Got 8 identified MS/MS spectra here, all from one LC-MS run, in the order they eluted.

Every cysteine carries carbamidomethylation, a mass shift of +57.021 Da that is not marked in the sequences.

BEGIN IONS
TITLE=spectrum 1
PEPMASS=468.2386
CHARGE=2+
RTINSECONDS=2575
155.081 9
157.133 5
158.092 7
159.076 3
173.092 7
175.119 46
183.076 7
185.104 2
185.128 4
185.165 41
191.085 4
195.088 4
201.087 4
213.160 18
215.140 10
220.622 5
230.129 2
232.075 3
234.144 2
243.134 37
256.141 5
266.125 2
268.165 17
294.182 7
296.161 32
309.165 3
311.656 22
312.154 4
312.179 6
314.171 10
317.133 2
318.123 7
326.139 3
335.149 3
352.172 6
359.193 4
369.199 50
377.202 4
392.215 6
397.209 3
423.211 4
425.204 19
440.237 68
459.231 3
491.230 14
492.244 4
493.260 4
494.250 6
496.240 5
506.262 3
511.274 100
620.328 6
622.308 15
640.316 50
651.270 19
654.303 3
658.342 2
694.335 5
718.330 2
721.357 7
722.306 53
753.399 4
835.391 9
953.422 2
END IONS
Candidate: [Gln->pyro-Glu]-QALEAAGHR (99%)
PTMs: cyclisation to pyroglutamate on the N-terminus | Residues the ladder does not order: Q1-A2
Fragment matches: 175.119 (y1) | 312.179 (y2) | 369.199 (y3) | 440.237 (y4) | 220.622 (y4(2+)) | 511.274 (y5) | 256.141 (y5(2+)) | 640.316 (y6) | 753.399 (y7) | 377.202 (y7(2+)) | 183.076 (b2) | 296.161 (b3) | 425.204 (b4) | 496.240 (b5) | 158.092 (y1-NH3) | 352.172 (y3-NH3) | 423.211 (y4-NH3) | 494.250 (y5-NH3) | 622.308 (y6-H2O) | 311.656 (y6-H2O(2+)) | 155.081 (a2) | 268.165 (a3) | 397.209 (a4) | 459.231 (p-H2O(2+)) | 157.133 (int. AL-CO) | 173.092 (int. EA-CO) | 185.128 (int. AL) | 195.088 (int. GH) | 201.087 (int. EA) | 215.140 (int. LE-CO) | 243.134 (int. LE) | 266.125 (int. AGH) | 314.171 (int. ALE)

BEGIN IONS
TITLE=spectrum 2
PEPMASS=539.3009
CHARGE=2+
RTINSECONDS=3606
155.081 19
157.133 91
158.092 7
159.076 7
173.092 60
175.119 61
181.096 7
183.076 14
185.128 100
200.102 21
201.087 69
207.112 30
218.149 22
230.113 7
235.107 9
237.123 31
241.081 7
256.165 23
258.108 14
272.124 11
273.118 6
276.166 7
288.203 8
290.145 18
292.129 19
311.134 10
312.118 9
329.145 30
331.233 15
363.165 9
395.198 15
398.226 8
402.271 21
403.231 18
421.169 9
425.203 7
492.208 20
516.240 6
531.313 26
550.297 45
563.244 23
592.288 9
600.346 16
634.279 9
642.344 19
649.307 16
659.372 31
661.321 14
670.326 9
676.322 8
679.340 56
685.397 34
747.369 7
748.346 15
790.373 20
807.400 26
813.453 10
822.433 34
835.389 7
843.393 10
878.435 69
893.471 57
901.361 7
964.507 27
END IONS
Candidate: LAAYQEAIAK (99%)
PTMs: none | Residues the ladder does not order: A9-K10
Fragment matches: 218.149 (y2) | 331.233 (y3) | 402.271 (y4) | 531.313 (y5) | 659.372 (y6) | 822.433 (y7) | 893.471 (y8) | 964.507 (y9) | 185.128 (b2) | 256.165 (b3) | 747.369 (b7) | 642.344 (y6-NH3) | 157.133 (a2) | 311.134 (int. QEA-H2O) | 329.145 (int. QEA) | 363.165 (int. AYQ) | 421.169 (int. YQE) | 492.208 (int. AYQE)
Apparently also in the isolation window: AEAQEFIDR (2+), giving 175.119 (y1) | 201.087 (b2) | 272.124 (b3) | 290.145 (y2) | 403.231 (y3) | 550.297 (y4) | 679.340 (y5) | 807.400 (y6) | 878.435 (y7)

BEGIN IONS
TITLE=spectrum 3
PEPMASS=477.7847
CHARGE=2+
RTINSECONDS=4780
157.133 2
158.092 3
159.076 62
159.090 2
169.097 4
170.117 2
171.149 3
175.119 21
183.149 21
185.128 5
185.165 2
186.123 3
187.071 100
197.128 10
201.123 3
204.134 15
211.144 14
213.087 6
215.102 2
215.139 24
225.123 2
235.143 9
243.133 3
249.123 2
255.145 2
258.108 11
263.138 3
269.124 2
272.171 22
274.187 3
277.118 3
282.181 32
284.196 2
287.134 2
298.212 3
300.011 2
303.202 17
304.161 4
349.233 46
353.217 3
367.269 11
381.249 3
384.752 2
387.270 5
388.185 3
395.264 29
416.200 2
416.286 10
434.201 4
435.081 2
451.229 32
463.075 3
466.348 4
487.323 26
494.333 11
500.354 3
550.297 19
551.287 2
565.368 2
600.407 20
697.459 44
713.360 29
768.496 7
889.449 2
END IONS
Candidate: DAAPLALVGK (99%)
PTMs: none | Residues the ladder does not order: D1-A2, G9-K10
Fragment matches: 204.134 (y2) | 303.202 (y3) | 416.286 (y4) | 487.323 (y5) | 600.407 (y6) | 697.459 (y7) | 349.233 (y7(2+)) | 768.496 (y8) | 384.752 (y8(2+)) | 187.071 (b2) | 258.108 (b3) | 186.123 (y2-H2O) | 159.076 (a2) | 157.133 (int. LA-CO) | 169.097 (int. AP) | 183.149 (int. PL-CO) | 185.128 (int. LA) | 211.144 (int. PL) | 282.181 (int. APL) | 284.196 (int. ALV) | 298.212 (int. LAL) | 353.217 (int. AAPL) | 395.264 (int. PLAL) | 494.333 (int. PLALV)

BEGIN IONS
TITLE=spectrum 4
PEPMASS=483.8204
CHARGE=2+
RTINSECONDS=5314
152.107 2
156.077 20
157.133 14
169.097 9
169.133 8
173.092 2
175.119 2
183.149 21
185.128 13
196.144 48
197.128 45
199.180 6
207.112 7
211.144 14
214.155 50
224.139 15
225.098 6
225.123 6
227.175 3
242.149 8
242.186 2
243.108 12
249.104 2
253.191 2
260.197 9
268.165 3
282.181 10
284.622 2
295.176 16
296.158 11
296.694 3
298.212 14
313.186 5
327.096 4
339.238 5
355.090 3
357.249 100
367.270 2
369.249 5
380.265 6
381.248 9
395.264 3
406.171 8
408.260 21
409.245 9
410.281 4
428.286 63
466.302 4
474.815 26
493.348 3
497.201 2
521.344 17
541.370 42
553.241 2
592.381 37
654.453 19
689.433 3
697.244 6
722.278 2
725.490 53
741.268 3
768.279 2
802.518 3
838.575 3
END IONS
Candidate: QIALIAPIK (99%)
PTMs: none | Residues the ladder does not order: I8-K9
Fragment matches: 260.197 (y2) | 357.249 (y3) | 428.286 (y4) | 541.370 (y5) | 654.453 (y6) | 725.490 (y7) | 838.575 (y8) | 242.149 (b2) | 313.186 (b3) | 242.186 (y2-H2O) | 339.238 (y3-H2O) | 224.139 (b2-H2O) | 225.123 (b2-NH3) | 295.176 (b3-H2O) | 296.158 (b3-NH3) | 408.260 (b4-H2O) | 409.245 (b4-NH3) | 521.344 (b5-H2O) | 592.381 (b6-H2O) | 689.433 (b7-H2O) | 802.518 (b8-H2O) | 214.155 (a2) | 474.815 (p-H2O(2+)) | 157.133 (int. IA-CO) | 169.097 (int. AP) | 183.149 (int. PI-CO) | 185.128 (int. IA) | 199.180 (int. LI-CO) | 211.144 (int. PI) | 227.175 (int. LI) | 282.181 (int. IAP) | 298.212 (int. IAL) | 369.249 (int. ALIA) | 395.264 (int. LIAP)

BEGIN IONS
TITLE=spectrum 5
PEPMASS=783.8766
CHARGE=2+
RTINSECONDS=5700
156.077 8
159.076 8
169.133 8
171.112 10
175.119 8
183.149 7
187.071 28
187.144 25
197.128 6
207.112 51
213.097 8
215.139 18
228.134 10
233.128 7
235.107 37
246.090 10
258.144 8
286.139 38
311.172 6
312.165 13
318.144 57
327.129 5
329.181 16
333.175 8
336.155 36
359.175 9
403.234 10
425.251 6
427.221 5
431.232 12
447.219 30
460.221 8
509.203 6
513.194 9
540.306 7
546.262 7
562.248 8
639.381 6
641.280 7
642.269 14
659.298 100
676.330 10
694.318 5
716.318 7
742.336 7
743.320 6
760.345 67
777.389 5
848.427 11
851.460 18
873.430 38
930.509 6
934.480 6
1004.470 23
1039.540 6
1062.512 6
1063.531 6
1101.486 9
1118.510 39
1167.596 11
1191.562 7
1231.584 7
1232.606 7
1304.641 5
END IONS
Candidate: SFTINMITPDNGEK (99%)
PTMs: none | Residues the ladder does not order: S1-F2, G12-K14
Fragment matches: 333.175 (y3) | 447.219 (y4) | 562.248 (y5) | 659.298 (y6) | 760.345 (y7) | 873.430 (y8) | 1004.470 (y9) | 1118.510 (y10) | 235.107 (b2) | 336.155 (b3) | 694.318 (b6) | 258.144 (y2-H2O) | 642.269 (y6-NH3) | 742.336 (y7-H2O) | 743.320 (y7-NH3) | 1101.486 (y10-NH3) | 318.144 (b3-H2O) | 431.232 (b4-H2O) | 207.112 (a2) | 159.076 (int. GE-CO) | 187.071 (int. GE) | 187.144 (int. TI-CO) | 197.128 (int. TI-H2O) | 215.139 (int. TI) | 228.134 (int. IN) | 246.090 (int. NM) | 311.172 (int. TIN-H2O) | 327.129 (int. PDN) | 329.181 (int. TIN) | 359.175 (int. INM) | 427.221 (int. ITPD) | 460.221 (int. TINM) | 513.194 (int. PDNGE)

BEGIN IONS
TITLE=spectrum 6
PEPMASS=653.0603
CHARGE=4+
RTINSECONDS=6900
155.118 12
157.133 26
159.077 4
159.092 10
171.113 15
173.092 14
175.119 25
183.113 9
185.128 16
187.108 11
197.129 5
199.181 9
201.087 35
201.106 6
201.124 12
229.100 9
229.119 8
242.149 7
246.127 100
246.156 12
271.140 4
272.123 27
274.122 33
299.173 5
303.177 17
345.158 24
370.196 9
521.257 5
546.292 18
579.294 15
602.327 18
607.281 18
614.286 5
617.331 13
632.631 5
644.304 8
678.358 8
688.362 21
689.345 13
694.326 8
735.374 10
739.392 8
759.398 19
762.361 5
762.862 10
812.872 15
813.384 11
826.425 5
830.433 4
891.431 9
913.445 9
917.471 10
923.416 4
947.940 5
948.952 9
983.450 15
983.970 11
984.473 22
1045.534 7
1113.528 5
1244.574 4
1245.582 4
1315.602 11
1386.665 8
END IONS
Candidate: CLAEAVANGVTHAAMEASSHGLEQR (99%)
PTMs: only the fixed ones | Residues the ladder does not order: C1-L2, E4-V6, N8-V10, G21-E23
Fragment matches: 175.119 (y1) | 303.177 (y2) | 602.327 (y5) | 739.392 (y6) | 370.196 (y6(2+)) | 826.425 (y7) | 913.445 (y8) | 984.473 (y9) | 1113.528 (y10) | 1244.574 (y11) | 1315.602 (y12) | 1386.665 (y13) | 762.361 (y14(2+)) | 812.872 (y15(2+)) | 947.940 (y18(2+)) | 983.450 (y19(2+)) | 274.122 (b2) | 345.158 (b3) | 644.304 (b6) | 813.384 (b16(2+)) | 614.286 (y11-NH3(2+)) | 246.127 (a2) | 157.133 (int. LA-CO) | 159.077 (int. AS) | 171.113 (int. AV) | 173.092 (int. AE-CO) | 183.113 (int. VT-H2O) | 185.128 (int. LA) | 201.087 (int. AE) | 201.124 (int. VT) | 242.149 (int. AVA) | 271.140 (int. NGV) | 272.123 (int. AEA) | 1245.582 (y11 M+1)

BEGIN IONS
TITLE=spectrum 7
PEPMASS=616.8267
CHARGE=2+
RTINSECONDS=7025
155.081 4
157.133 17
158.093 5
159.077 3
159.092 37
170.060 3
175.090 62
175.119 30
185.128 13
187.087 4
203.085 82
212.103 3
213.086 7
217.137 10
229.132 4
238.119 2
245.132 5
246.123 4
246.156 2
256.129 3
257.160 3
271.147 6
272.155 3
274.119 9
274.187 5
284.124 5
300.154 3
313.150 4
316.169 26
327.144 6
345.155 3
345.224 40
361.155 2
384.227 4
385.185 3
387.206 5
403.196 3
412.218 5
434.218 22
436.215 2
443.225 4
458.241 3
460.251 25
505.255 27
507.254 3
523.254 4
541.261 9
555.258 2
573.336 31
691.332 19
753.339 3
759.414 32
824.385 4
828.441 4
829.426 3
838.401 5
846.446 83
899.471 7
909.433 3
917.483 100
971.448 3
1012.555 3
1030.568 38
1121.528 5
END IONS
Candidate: AMIASWLDAVR (99%)
PTMs: none | Residues the ladder does not order: A1-M2
Fragment matches: 175.119 (y1) | 274.187 (y2) | 345.224 (y3) | 460.251 (y4) | 573.336 (y5) | 759.414 (y6) | 846.446 (y7) | 917.483 (y8) | 1030.568 (y9) | 203.085 (b2) | 316.169 (b3) | 387.206 (b4) | 158.093 (y1-NH3) | 257.160 (y2-NH3) | 443.225 (y4-NH3) | 828.441 (y7-H2O) | 829.426 (y7-NH3) | 899.471 (y8-H2O) | 1012.555 (y9-H2O) | 175.090 (a2) | 159.077 (int. AS) | 217.137 (int. MI-CO) | 245.132 (int. MI) | 246.123 (int. SW-CO) | 274.119 (int. SW) | 300.154 (int. LDA) | 327.144 (int. ASW-H2O) | 345.155 (int. ASW) | 458.241 (int. IASW) | 159.092 (W immonium)
Apparently also in the isolation window: ALPGTGVEPDAFWAGMAR (3+), giving 185.128 (b2) | 246.156 (y2) | 434.218 (y4) | 505.255 (y5) | 691.332 (y6) | 838.401 (y7) | 909.433 (y8)

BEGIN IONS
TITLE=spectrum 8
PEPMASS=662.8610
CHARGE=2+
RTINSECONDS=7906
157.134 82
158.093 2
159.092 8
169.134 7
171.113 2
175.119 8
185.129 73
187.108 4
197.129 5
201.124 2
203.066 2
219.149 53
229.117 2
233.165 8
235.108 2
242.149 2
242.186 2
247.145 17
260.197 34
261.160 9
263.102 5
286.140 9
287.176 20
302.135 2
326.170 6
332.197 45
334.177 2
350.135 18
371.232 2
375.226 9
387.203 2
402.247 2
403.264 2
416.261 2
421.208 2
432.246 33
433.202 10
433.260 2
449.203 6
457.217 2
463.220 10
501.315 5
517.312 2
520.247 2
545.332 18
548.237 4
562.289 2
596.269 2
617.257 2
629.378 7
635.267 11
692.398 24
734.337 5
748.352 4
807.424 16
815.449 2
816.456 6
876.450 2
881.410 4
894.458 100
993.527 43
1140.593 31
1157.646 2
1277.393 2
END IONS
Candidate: ALFVSDFLGDLK (99%)
PTMs: none | Residues the ladder does not order: A1-L2, L11-K12
Fragment matches: 260.197 (y2) | 375.226 (y3) | 432.246 (y4) | 545.332 (y5) | 692.398 (y6) | 807.424 (y7) | 894.458 (y8) | 993.527 (y9) | 1140.593 (y10) | 185.129 (b2) | 332.197 (b3) | 242.186 (y2-H2O) | 876.450 (y8-H2O) | 562.289 (y10-NH3(2+)) | 157.134 (a2) | 171.113 (int. LG) | 187.108 (int. VS) | 201.124 (int. DL-CO) | 203.066 (int. SD) | 219.149 (int. FV-CO) | 229.117 (int. DL) | 233.165 (int. LF-CO) | 235.108 (int. DF-CO) | 247.145 (int. FV) | 261.160 (int. LF) | 263.102 (int. DF) | 286.140 (int. LGD) | 302.135 (int. VSD) | 334.177 (int. FVS) | 350.135 (int. SDF) | 449.203 (int. FVSD) | 463.220 (int. SDFL)

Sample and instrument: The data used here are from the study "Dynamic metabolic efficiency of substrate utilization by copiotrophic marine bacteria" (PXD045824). The study's record names Alteromonas macleodii and Ruegeria pomeroyi DSS-3. Sample details: strain: DSS-3; material: cells; medium: acetate. Protease: trypsin. The instrument was Orbitrap Fusion.